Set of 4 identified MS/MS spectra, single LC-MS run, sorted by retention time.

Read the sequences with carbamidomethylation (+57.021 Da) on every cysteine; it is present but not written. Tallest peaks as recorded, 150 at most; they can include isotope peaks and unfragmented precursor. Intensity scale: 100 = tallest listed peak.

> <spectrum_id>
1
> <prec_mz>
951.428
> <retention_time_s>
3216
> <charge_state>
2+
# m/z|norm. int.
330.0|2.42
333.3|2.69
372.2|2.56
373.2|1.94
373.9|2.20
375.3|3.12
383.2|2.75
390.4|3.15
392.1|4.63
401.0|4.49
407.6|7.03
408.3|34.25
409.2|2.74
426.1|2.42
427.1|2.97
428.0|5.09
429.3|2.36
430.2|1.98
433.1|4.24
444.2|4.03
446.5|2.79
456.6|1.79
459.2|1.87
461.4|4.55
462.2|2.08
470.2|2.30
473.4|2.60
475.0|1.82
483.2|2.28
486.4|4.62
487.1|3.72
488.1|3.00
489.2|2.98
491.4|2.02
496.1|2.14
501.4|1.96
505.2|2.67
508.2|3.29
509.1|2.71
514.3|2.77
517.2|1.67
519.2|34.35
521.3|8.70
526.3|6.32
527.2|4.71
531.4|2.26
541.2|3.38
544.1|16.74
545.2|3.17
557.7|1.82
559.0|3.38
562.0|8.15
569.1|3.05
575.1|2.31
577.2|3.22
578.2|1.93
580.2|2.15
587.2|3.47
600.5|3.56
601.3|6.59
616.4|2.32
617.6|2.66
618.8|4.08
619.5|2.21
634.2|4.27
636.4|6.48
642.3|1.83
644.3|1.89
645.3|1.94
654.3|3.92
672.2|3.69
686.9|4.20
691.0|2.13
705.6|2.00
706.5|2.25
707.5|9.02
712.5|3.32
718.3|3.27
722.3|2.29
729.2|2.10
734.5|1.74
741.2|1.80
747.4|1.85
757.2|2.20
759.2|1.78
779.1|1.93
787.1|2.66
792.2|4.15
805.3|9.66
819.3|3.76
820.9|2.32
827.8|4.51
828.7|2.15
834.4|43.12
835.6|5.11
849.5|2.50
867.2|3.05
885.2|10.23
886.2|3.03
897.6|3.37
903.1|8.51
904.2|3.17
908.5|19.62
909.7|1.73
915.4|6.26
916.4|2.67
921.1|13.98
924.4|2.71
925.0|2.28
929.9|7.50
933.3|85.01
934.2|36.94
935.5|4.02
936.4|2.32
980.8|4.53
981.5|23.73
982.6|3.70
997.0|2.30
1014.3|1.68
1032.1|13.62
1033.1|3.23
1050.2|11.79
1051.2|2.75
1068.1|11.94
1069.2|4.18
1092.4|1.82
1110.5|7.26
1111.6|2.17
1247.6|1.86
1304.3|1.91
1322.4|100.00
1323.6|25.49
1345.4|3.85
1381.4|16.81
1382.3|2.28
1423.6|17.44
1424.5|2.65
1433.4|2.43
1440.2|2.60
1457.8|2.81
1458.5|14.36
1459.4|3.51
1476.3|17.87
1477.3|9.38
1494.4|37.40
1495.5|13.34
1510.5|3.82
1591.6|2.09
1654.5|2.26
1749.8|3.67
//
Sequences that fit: {"SCGSSTPDEFPTDIPGTK(+6.02)": "firm, 99%"}
Intensity explained: 42%
Backbone bonds with an ion: 10 of 17
Assignments:
b4-18 373.9
b4 392.1
y4 408.3
y4 iso1 409.2
y5 521.3
b6-18 562.0
y6 636.4
b8 792.2
y8 834.4
y8 iso1 835.6
b9-18 903.1
b9-18 iso1 904.2
b9 921.1
y9 981.5
y9 iso1 982.6
b10-18 1050.2
b10-18 iso1 1051.2
b10 1068.1
b10 iso1 1069.2
y10 1110.5
y10 iso1 1111.6
y12 1322.4
y12 iso1 1323.6
b13 1381.4
b13 iso1 1382.3
y13 1423.6
y13 iso1 1424.5
b14 1494.4
b14 iso1 1495.5
y14 1510.5
b15 1591.6

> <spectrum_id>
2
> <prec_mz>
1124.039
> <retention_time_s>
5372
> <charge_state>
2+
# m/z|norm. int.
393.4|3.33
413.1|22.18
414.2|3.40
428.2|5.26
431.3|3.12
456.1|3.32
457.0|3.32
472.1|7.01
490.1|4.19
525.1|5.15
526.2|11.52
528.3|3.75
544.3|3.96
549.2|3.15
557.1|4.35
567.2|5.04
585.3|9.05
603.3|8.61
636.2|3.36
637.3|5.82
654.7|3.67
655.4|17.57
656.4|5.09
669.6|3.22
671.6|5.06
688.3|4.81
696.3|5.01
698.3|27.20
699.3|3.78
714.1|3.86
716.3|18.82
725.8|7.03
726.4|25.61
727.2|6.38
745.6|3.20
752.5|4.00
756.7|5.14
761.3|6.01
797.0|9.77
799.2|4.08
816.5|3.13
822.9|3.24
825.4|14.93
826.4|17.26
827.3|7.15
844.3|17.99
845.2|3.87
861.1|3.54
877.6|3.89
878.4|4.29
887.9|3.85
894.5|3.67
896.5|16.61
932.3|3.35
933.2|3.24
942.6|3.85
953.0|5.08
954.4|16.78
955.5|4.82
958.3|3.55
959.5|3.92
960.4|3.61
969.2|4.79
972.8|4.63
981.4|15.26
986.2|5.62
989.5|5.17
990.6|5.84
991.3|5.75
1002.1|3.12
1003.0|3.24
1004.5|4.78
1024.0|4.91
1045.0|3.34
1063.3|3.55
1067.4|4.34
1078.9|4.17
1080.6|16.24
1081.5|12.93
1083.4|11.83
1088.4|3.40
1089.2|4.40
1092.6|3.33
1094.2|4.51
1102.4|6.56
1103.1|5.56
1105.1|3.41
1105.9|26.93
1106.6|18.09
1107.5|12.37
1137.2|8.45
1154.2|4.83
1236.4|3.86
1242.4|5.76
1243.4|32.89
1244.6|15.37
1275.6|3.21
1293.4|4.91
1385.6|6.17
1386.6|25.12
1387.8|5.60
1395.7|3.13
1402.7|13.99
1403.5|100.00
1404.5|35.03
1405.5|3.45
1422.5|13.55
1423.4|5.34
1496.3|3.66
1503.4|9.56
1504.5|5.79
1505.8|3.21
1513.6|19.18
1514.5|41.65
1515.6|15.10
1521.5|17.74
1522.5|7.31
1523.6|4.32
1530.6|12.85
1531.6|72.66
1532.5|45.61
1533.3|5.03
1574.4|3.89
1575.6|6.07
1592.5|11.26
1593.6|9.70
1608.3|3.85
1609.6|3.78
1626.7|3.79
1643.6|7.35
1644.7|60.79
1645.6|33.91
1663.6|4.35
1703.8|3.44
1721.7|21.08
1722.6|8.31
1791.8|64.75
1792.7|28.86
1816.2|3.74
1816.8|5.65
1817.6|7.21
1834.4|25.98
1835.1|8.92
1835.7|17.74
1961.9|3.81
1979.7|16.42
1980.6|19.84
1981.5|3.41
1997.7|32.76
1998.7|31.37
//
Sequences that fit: {"LGDGLFLQCCEEVAELYPK(+6.02)": "firm, 99%"}
Intensity explained: 65%
Backbone bonds with an ion: 15 of 18
Assignments:
y3 413.1
y3 iso1 414.2
a5 428.2
b5 456.1
y4 526.2
b6-18 585.3
b6 603.3
y5-18 637.3
y5 655.4
y5 iso1 656.4
a7 688.3
b7-18 698.3
b7 716.3
y6 726.4
y6 iso1 727.2
a8 816.5
y7 825.4
b8-18 826.4
b8 844.3
b8 iso1 845.2
y14(2+) 896.5
y8 954.4
y8 iso1 955.5
y16(2+) 981.4
b9 1004.5
y18(2+) 1067.4
y9 1083.4
y10 1243.4
y10 iso1 1244.6
b11 1293.4
y11-18 1385.6
y11-17 1386.6
y11 1403.5
y11 iso1 1404.5
b12 1422.5
b12 iso1 1423.4
y12-18 1513.6
b13 1521.5
b13 iso1 1522.5
y12 1531.6
y12 iso1 1532.5
b14-17 1575.6
b14 1592.5
b14 iso1 1593.6
y13-18 1626.7
y13 1644.7
y13 iso1 1645.6
b15 1721.7
b15 iso1 1722.6
y14 1791.8
y14 iso1 1792.7
b16-18 1816.8
b16-17 1817.6
y16 1961.9
b17-18 1979.7
b17-18 iso1 1980.6
b17 1997.7
b17 iso1 1998.7

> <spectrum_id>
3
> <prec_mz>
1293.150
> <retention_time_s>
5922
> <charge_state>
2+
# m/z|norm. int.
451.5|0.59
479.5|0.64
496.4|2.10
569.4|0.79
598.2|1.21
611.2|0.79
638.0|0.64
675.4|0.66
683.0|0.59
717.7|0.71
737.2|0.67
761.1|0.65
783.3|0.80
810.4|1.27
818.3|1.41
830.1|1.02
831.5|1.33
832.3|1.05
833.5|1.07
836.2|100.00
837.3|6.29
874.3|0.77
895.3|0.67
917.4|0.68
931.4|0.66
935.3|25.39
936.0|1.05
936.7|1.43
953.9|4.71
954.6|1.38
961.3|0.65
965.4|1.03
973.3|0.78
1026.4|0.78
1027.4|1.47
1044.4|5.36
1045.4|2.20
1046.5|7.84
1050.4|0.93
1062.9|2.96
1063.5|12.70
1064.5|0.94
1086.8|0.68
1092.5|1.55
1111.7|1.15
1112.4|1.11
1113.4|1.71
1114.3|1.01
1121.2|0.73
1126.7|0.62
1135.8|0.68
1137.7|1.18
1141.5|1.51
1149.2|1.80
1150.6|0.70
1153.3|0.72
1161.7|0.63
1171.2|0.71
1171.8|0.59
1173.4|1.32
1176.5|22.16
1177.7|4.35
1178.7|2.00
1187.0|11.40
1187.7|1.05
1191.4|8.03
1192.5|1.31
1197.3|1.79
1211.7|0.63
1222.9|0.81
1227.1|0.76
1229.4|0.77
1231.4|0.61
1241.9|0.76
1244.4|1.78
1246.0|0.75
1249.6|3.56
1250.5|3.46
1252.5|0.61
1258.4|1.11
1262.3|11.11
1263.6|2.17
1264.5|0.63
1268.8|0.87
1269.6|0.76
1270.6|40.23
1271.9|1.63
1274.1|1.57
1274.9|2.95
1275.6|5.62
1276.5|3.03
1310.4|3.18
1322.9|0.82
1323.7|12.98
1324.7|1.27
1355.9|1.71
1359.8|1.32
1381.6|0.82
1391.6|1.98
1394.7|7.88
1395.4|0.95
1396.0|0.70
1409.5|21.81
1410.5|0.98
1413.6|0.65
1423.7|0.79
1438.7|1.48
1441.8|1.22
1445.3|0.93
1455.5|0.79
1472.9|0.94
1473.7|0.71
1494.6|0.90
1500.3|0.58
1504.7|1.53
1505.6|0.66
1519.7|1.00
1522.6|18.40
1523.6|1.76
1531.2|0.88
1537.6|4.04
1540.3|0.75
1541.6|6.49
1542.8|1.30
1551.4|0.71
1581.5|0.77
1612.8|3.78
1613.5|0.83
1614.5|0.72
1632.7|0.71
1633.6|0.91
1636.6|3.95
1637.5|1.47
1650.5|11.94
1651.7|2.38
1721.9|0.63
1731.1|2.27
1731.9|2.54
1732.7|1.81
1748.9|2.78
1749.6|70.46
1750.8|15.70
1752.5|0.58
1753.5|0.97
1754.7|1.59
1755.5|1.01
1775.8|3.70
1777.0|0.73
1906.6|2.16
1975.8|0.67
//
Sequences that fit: {"VLPAQATEYAFAFIQVPQDEDAR(+6.02)": "firm, 99%"}
Intensity explained: 67%
Backbone bonds with an ion: 10 of 22
Assignments:
y7 836.2
y7 iso1 837.3
y8 935.3
b10 1044.4
y9-17 1046.5
y9 1063.5
y9 iso1 1064.5
y10 1176.5
y21(2+) 1187.0
b11 1191.4
b11 iso1 1192.5
b12 1262.3
y11 1323.7
y11 iso1 1324.7
y12 1394.7
b13 1409.5
b13 iso1 1410.5
b14 1522.6
y13 1541.6
y13 iso1 1542.8
y14 1612.8
b15 1650.5
b15 iso1 1651.7
b16-18 1731.9
b16 1749.6
b16 iso1 1750.8
y15 1775.8
y15 iso1 1777.0

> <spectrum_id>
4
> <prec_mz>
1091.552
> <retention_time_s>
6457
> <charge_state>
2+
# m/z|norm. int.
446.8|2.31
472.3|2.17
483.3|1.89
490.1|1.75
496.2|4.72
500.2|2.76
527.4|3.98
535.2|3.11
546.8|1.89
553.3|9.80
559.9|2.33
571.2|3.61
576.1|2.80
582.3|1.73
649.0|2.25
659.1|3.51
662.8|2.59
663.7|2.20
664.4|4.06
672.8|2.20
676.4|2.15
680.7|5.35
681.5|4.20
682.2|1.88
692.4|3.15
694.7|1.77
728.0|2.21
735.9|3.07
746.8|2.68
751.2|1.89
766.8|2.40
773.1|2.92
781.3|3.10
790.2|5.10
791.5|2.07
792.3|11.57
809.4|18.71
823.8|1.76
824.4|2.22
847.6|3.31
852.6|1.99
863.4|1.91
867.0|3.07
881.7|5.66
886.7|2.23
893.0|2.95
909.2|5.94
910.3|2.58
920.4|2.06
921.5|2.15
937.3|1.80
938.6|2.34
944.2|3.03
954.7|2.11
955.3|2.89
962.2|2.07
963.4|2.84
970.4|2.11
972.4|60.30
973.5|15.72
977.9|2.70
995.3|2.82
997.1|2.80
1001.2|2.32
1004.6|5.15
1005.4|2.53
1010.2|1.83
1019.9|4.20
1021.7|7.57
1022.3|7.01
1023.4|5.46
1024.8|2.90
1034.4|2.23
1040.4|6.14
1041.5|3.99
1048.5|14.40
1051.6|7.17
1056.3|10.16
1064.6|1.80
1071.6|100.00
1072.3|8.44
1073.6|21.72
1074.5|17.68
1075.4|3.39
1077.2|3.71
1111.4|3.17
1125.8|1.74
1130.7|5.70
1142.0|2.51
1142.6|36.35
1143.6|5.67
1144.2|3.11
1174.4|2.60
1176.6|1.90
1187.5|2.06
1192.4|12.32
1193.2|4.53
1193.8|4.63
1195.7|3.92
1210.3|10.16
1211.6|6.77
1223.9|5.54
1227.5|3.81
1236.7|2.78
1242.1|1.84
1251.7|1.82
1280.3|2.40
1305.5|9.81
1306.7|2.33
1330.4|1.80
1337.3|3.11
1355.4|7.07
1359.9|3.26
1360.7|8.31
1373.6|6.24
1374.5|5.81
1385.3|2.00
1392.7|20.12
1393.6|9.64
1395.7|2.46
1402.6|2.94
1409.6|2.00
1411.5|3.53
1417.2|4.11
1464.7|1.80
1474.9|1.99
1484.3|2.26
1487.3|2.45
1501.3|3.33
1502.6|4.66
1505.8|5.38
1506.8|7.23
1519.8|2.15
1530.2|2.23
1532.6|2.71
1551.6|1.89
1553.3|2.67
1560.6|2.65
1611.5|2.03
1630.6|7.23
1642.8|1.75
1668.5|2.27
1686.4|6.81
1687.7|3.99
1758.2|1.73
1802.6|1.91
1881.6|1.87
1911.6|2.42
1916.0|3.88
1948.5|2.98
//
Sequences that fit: {"VSVLDYLSYAVYQQGDLDK(+6.02)": "firm, 99%"}
Intensity explained: 41%
Backbone bonds with an ion: 8 of 18
Assignments:
y5 553.3
y6-17 664.4
y7-17 792.3
y7 809.4
y8 972.4
y8 iso1 973.5
b9 1040.4
b9 iso1 1041.5
y9 1071.6
y10 1142.6
y10 iso1 1143.6
b11-18 1192.4
y11 1305.5
b12 1373.6
y12 1392.7
y12 iso1 1393.6
y13 1505.8

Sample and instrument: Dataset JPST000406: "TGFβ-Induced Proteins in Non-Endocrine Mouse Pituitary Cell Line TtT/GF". Taxon: Mus musculus. Conditions of this sample: strain: TtT/GF; material: cultured cells; silac mix: vehicle (light) and TGFβ (heavy); fraction: fraction 2. Protein cleavage by trypsin. The data come from LTQ Orbitrap. Fragment masses are of low resolution, good to about 0.5 m/z.